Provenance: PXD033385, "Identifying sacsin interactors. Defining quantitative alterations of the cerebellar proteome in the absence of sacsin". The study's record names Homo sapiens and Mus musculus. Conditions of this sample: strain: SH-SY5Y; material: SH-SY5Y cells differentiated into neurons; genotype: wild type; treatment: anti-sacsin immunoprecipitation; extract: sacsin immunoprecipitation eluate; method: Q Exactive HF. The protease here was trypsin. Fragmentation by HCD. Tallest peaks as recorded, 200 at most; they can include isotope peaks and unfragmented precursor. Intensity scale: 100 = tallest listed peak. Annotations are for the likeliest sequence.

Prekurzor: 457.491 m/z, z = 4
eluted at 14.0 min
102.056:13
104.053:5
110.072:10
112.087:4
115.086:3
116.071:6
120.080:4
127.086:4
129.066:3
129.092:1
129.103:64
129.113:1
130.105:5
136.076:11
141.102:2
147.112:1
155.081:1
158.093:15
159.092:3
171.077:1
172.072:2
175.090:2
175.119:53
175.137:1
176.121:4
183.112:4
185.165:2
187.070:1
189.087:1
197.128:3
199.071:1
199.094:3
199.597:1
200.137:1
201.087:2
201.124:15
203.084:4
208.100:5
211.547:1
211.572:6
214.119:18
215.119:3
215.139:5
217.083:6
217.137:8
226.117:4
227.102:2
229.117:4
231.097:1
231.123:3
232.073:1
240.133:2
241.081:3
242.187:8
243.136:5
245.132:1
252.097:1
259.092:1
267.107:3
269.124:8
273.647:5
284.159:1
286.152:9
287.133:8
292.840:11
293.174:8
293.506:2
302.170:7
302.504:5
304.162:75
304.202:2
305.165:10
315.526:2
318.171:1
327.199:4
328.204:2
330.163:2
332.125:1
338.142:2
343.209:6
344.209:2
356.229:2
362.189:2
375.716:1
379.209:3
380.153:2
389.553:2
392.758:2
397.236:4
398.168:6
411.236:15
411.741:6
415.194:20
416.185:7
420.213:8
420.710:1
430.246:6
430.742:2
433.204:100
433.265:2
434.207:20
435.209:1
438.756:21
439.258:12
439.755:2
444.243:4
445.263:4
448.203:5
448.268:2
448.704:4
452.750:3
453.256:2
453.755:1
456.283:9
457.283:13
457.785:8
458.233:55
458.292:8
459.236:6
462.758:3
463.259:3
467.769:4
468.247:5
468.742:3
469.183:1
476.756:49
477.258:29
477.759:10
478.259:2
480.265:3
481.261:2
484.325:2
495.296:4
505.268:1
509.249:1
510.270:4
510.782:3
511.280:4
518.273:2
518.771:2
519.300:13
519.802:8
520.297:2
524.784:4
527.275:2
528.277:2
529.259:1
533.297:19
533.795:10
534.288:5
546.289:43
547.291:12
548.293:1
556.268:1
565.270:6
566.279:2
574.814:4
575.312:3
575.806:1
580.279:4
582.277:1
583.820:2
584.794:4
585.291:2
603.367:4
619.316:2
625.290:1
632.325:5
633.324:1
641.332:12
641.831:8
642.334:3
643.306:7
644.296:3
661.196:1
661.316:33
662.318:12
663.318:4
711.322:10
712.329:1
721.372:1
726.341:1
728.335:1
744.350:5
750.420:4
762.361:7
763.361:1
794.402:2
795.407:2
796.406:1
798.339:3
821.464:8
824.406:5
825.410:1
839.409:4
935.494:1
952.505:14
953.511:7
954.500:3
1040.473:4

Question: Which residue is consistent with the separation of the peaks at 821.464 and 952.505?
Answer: The observed gap, 131.041, agrees with the residue mass of methionine (M), 131.040.

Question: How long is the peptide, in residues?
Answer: It has 15 residues.

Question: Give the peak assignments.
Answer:
mz,ion
175.119,y1
304.162,y2
433.204,y3
546.289,y4
273.647,y4²⁺
661.316,y5
762.361,y6
529.259,y13³⁺
242.187,b2
356.229,b3
484.325,b4
750.420,b6
375.716,b6²⁺
821.464,b7
411.236,b7²⁺
952.505,b8
476.756,b8²⁺
318.171,b8³⁺
533.297,b9²⁺
583.820,b10²⁺
389.553,b10³⁺
641.332,b11²⁺
158.093,y1-NH3
286.152,y2-H2O
287.133,y2-NH3
415.194,y3-H2O
208.100,y3-H2O²⁺
528.277,y4-H2O
643.306,y5-H2O
644.296,y5-NH3
744.350,y6-H2O
603.367,b5-H2O
468.247,b8-NH3²⁺
524.784,b9-NH3²⁺
574.814,b10-H2O²⁺
632.325,b11-H2O²⁺
175.090,int(AM-CO)
189.087,int(TD-CO)
197.128,int(IT-H2O)
199.071,int(TD-H2O)
201.087,int(EA)
201.124,int(DL-CO)
203.084,int(AM)
215.139,int(IT)
217.083,int(TD)
217.137,int(MI-CO)
229.117,int(DL)
231.097,int(EE-CO)
241.081,int(EE-H2O)
243.136,int(LE)
245.132,int(MI)
259.092,int(EE)
267.107,int(HE)
332.125,int(EAM)
509.249,int(NKHE)
102.056,imm(E)
104.053,imm(M)
110.072,imm(H)
112.087,imm(R-NH3)
129.113,imm(R)
176.121,y1+i
305.165,y2+i
411.741,b7²⁺+i
434.207,y3+i
435.209,y3+2i
477.258,b8²⁺+i
477.759,b8²⁺+2i
478.259,b8²⁺+3i
533.795,b9²⁺+i
547.291,y4+i
548.293,y4+2i
575.312,b10-H2O²⁺+i
641.831,b11²⁺+i
642.334,b11²⁺+2i
662.318,y5+i
663.318,y5+2i
763.361,y6+i
953.511,b8+i

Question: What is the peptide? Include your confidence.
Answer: LKNKHEAMITDLEER (prob. 98%)

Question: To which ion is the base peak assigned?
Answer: The m/z 433.204 peak is y3, meaning the last 3 residues (EER), charge 1+.

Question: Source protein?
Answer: Myosin-9 (MYH9, P35579, Homo sapiens), residues 1021 to 1035 (shared; other genes: 1).

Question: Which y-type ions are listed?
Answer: y1, y2, y3, y4, y5, y6 and y13.